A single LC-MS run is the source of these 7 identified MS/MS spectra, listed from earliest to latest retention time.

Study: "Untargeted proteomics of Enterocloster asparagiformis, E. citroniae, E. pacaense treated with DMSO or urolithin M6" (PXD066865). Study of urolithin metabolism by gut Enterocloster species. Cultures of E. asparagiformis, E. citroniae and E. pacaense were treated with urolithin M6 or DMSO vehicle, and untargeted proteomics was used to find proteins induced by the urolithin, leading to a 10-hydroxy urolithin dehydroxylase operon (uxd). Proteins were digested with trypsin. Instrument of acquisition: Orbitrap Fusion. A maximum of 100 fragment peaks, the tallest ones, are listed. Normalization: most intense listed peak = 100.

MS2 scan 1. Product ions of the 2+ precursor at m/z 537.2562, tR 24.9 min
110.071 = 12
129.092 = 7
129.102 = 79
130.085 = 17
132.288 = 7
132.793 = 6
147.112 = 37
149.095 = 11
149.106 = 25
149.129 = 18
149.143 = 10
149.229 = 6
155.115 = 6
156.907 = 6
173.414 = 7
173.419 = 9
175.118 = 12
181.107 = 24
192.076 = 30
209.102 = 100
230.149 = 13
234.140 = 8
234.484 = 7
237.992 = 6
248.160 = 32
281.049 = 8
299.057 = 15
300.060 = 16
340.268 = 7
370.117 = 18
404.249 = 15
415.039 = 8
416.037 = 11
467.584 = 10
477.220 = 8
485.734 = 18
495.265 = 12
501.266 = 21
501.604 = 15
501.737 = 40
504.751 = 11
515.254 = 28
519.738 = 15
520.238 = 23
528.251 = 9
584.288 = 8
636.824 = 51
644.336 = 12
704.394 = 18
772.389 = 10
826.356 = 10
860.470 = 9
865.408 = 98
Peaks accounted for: 147.112: y1 +K | 248.160: y2 +T | 404.249: y4 +GV | 704.394: y7 +SNV | 865.408: y8 +C[+58.0055] | 501.737: y9++ +H | 209.102: b2 +AH | 370.117: b3 +C[+58.0055] | 826.356: b8 | 129.102: y1-H2O | 130.085: y1-NH3 | 230.149: y2-H2O | 181.107: a2 | 528.251: p-H2O++ | 110.071: H immonium
Putative peptide: AHC[+58.0055]SNVGVTK [0.90]
Source protein: Phosphoglycerate kinase (pgk, C0CYP0); Protein's organism: [Clostridium] asparagiforme

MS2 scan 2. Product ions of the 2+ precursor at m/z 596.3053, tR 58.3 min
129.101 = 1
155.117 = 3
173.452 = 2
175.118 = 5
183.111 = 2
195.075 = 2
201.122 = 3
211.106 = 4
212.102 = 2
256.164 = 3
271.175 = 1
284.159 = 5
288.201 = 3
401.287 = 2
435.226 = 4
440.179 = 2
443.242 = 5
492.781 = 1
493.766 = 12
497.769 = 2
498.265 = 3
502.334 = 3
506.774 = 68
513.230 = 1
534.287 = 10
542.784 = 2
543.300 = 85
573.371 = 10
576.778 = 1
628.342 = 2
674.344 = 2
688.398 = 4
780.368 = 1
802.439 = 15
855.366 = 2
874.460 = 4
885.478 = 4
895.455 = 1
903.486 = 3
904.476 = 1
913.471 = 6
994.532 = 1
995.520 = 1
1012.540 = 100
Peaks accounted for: 175.118: y1 +R | 288.201: y2 +L | 401.287: y3 +I | 502.334: y4 +T | 573.371: y5 +A | 688.398: y6 +D | 802.439: y7 +N | 903.486: y8 +T | 271.175: y2-NH3 | 885.478: y8-H2O | 443.242: y8-H2O++ | 492.781: y9-H2O++
Putative peptide: [+42.0106]-M[+15.9949]VTNDATILR [0.90]

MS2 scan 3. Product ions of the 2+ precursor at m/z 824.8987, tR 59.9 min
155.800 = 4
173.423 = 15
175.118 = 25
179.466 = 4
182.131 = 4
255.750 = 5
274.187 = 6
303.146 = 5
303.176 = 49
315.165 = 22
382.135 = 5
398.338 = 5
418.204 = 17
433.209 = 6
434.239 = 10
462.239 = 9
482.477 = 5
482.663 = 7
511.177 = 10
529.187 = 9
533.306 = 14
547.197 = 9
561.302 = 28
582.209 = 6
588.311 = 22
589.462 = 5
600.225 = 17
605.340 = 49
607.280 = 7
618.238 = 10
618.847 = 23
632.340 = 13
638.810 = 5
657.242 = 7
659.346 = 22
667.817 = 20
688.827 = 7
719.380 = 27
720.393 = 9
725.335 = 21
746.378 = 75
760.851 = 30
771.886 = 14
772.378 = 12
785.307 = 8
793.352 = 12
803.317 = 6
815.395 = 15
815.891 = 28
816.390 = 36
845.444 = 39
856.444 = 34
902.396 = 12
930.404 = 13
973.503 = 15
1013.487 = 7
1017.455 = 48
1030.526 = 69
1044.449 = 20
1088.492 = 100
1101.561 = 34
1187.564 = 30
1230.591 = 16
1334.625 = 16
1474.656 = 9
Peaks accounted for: 175.118: y1 +R | 274.187: y2 +V | 605.340: y5 +PAY | 719.380: y6 +N | 856.444: y7 +H | 1017.455: y8 +C[+58.0055] | 1088.492: y9 +A | 1187.564: y10 +V | 1334.625: y11 +F | 667.817: y11++ | 725.335: y12++ +D | 760.851: y13++ +A | 315.165: b3 +KAD | 462.239: b4 +F | 561.302: b5 +V | 632.340: b6 +A | 793.352: b7 +C[+58.0055] | 930.404: b8 +H | 1044.449: b9 +N | 1474.656: b13 | 588.311: y5-NH3 | 182.131: b2-H2O | 434.239: a4 | 533.306: a5 | 815.891: p-H2O++ | 816.390: p-NH3++ | 433.209: int. ADFV
Putative peptide: KADFVAC[+58.0055]HNPAYVR [0.90]
Source protein: Pyruvate:ferredoxin oxidoreductase (nifJ, A0A3E2VL12); Protein's organism: Enterocloster citroniae

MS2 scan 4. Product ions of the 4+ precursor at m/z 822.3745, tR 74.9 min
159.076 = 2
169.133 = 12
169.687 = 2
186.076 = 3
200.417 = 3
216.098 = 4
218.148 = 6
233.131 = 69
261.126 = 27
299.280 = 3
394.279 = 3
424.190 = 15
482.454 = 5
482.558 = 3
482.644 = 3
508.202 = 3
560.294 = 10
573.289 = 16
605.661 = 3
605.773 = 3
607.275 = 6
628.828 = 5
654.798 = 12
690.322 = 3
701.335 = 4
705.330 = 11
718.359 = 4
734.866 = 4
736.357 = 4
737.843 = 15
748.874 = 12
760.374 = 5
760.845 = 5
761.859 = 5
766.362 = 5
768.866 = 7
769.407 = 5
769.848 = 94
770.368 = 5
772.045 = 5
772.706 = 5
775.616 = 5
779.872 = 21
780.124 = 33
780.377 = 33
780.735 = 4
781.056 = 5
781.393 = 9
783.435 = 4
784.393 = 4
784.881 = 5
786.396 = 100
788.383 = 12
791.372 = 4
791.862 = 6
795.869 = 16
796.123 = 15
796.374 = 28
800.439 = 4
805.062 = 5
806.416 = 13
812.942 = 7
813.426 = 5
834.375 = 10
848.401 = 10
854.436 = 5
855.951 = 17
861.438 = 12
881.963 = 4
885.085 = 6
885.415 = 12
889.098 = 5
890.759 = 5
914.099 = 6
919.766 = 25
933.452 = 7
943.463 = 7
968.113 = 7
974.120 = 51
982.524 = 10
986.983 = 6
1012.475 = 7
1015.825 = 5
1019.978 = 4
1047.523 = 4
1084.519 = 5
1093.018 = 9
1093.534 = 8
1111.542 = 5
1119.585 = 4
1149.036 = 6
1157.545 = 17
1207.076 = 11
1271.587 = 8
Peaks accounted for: 218.148: y2 +AK | 573.289: y5 +PEE | 783.435: y7 +PI | 982.524: y10 +GAA | 1119.585: y11 +H | 560.294: y11++ | 628.828: y12++ +H | 806.416: y16++ | 855.951: y17++ +V | 986.983: y19++ +C[+58.0055]T
Putative peptide: [+42.0106]-M[+15.9949]IYSQEVEEM[+15.9949]C[+58.0055]TVAQGVHHGAAPIPEEAK [0.90]
Source protein: NIF system FeS cluster assembly NifU N-terminal domain-containing protein (CLOSTASPAR_01820, C0CXU5); Protein's organism: [Clostridium] asparagiforme

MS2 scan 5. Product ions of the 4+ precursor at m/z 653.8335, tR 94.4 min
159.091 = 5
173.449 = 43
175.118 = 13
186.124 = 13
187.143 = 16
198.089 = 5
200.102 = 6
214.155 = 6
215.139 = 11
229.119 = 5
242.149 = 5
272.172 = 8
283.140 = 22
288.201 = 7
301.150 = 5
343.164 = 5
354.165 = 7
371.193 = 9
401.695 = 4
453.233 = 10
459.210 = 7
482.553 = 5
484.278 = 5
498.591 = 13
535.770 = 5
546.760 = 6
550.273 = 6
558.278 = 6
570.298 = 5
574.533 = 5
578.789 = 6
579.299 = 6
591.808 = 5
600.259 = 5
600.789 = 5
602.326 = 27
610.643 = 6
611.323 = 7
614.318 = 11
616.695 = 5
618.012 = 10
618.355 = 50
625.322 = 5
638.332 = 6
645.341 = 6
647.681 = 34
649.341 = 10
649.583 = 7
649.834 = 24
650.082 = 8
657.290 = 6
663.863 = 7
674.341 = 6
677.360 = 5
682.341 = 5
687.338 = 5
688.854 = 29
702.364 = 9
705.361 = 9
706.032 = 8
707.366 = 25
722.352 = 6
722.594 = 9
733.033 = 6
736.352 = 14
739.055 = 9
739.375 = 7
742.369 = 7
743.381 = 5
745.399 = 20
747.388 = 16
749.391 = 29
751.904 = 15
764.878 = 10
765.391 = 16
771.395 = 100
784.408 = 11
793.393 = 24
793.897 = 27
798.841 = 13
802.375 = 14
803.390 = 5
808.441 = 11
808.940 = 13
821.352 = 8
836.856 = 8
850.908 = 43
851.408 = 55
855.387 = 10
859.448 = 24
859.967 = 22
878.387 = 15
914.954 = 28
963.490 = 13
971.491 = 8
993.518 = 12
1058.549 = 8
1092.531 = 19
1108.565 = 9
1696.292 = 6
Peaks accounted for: 175.118: y1 +R | 614.318: y9++ | 663.863: y10++ +V | 707.366: y11++ +S | 764.878: y12++ +D | 793.393: y13++ +G | 850.908: y14++ +D | 914.954: y15++ +K | 971.491: y16++ +I | 705.361: y18+++ +AT | 739.055: y19+++ +T | 771.395: y20+++ +P | 301.150: b3 +DGK | 570.298: b6 +PTA | 784.408: b8 +TI | 283.140: b3-H2O | 649.341: p-H2O++++ | 649.583: p-NH3++++ | 371.193: int. PTAT | 484.278: int. PTATI | 793.897: y13++ iso1 | 851.408: y14++ iso1
Putative peptide: DGKPTATIKDGDSVIFYNFRPDR [0.99]
Source protein: 2,3-bisphosphoglycerate-independent phosphoglycerate mutase (gpmI, A0ABV1D7Z7); Protein's organism: Enterocloster hominis

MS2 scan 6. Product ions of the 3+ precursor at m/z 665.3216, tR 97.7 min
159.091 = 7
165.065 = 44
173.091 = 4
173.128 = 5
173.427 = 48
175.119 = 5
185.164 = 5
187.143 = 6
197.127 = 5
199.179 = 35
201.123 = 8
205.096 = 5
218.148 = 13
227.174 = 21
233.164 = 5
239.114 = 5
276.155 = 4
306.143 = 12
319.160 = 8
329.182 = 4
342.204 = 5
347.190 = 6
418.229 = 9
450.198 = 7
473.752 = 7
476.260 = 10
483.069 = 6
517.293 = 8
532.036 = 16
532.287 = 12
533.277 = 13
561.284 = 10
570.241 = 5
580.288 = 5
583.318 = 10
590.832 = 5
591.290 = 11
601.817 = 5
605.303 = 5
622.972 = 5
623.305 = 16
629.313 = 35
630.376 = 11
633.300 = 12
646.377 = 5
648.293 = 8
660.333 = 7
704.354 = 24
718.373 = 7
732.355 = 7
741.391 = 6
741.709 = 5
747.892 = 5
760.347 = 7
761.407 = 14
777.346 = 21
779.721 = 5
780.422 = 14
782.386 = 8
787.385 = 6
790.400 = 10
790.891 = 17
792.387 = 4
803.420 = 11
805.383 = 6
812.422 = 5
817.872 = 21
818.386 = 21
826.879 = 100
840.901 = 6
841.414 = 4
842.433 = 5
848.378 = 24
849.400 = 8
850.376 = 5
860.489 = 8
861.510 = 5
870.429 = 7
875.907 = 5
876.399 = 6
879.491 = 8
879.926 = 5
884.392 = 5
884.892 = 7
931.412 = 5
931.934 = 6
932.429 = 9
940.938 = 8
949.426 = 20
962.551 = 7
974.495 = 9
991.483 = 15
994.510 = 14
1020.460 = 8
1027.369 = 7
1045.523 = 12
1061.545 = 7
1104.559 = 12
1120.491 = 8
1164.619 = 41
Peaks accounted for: 218.148: y2 +AK | 347.190: y3 +E | 533.277: y4 +W | 648.293: y5 +D | 777.346: y6 +E | 848.378: y7 +A | 949.426: y8 +T | 1020.460: y9 +A | 826.879: y14++ | 884.392: y15++ +D | 940.938: y16++ +L | 227.174: b2 +IL | 342.204: b3 +D | 974.495: b8 | 1045.523: b9 +A | 201.123: y2-NH3 | 329.182: y3-H2O | 931.412: y8-H2O | 817.872: y14-H2O++ | 931.934: y16-H2O++ | 932.429: y16-NH3++ | 199.179: a2 | 633.300: int. PRDTY | 159.091: W immonium | 884.892: y15++ iso1
Putative peptide: ILDPRDTYATAEDWEAK [0.99]
Source protein: Phosphoenolpyruvate carboxykinase (ATP) (pckA, C0D045); Protein's organism: [Clostridium] asparagiforme

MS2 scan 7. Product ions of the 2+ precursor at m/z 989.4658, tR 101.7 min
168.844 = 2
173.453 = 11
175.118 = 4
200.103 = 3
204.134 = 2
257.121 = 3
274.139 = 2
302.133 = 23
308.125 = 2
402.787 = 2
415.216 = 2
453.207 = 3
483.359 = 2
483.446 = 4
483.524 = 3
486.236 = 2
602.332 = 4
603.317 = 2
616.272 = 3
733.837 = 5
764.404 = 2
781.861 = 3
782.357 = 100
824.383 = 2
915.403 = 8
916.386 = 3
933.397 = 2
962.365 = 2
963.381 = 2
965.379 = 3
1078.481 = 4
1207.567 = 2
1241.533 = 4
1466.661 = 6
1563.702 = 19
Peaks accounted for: 175.118: y1 +R | 602.332: y5 | 1078.481: y9 | 1241.533: y10 +Y | 1466.661: y12 +PQ | 733.837: y12++ | 1563.702: y13 +P | 782.357: y13++ | 302.133: b3 +SDV | 415.216: b4 +I | 274.139: a3 | 486.236: int. PPQY
Putative peptide: SDVIPPQYISC[+58.0055]DANIER [0.90]
Source protein: Glucose-1-phosphate adenylyltransferase (glgC, A0A3E2VRS8); Protein's organism: Enterocloster citroniae